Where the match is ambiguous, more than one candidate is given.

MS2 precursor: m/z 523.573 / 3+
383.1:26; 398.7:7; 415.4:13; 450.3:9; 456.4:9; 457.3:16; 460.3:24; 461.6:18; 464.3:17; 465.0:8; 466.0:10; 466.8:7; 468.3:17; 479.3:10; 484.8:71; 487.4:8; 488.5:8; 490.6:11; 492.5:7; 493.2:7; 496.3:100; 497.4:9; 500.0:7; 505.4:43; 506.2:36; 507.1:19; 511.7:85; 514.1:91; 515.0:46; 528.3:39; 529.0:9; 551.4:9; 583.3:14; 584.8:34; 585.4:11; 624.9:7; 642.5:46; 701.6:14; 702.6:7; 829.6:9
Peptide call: EGVDLSGDKM[Oxidation]AM[Oxidation]QR
Assignment confidence: very strong
Molecular formula: C61H105N19O25S2 | Calculated mass: 1567.6970 Da | Organism: Butyrivibrio fibrisolvens | Precursor neutral mass: 1567.697 Da
Fragment ions: 383.1 b4-H2O+, 398.7 y6++, 450.3 y3+, 456.4 y7++, 484.8 y8++, 496.3 b5-H2O+, 497.4 b5-H2O+ M+1, 514.1 b5+, 528.3 y9++, 551.4 b11-H2O++, 583.3 b6-H2O+, 584.8 y10++, 624.9 b12-H2O++, 642.5 y11++

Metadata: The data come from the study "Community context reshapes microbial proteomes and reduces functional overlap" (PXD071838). Seven gut bacterial species were grown in YCFA medium with wheat straw fiber or fructose as single cultures, pairwise cultures and four-member consortia to test how community partners reshape each species' proteome. Cell pellets and culture supernatants were profiled by GeLC-MS/MS or fractionated shotgun proteomics. Digested with trypsin. MS2 fragmentation method: CID. Fragments were measured at unit resolution, so match them within 0.5 m/z.